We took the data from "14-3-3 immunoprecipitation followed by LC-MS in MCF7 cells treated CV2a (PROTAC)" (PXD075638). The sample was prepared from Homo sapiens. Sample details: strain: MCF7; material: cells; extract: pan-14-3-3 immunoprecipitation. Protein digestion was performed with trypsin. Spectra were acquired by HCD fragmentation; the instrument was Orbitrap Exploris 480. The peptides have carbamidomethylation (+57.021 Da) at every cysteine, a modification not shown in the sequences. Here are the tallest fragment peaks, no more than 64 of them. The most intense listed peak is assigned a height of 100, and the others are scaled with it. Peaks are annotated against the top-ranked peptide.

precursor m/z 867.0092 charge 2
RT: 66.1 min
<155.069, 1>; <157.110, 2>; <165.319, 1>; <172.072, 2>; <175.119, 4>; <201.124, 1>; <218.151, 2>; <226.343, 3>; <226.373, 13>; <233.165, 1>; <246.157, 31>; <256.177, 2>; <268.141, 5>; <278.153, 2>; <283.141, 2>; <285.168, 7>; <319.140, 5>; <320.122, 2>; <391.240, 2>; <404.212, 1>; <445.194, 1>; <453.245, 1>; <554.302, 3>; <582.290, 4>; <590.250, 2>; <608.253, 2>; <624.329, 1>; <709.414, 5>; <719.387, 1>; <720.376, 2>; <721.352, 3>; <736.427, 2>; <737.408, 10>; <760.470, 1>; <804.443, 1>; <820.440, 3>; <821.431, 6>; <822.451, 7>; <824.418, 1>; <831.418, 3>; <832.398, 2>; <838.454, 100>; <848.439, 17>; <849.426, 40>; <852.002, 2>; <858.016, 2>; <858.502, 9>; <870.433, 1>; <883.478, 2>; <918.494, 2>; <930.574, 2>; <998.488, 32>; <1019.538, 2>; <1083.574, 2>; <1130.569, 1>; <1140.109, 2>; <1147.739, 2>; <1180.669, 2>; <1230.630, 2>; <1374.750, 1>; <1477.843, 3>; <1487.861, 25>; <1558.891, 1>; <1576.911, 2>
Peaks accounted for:
175.119  y1 +R
246.157  y2 +A
1180.669  y12
1477.843  y15 +PLS
1576.911  y16 +V
256.177  b2 +RV
1487.861  b15
1558.891  b16 +A
157.110  y1-H2O
858.502  p-NH3^2
Suggested sequence: RVPLSPLSLLAGPADAR (prob. 90%)
Formula: C77H133N23O22
Calculated monoisotopic mass: 1731.9996 Da
Mass error: +2.5 ppm
Matched intensity: 20%
Bond coverage: 5 of 16
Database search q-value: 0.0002
From protein: CREB-regulated transcription coactivator 2 (CRTC2, Q53ET0)
Position in protein: 429-445
Measured neutral mass: 1732.004 Da
Stretches of unproven order: P3-S5, P6-D15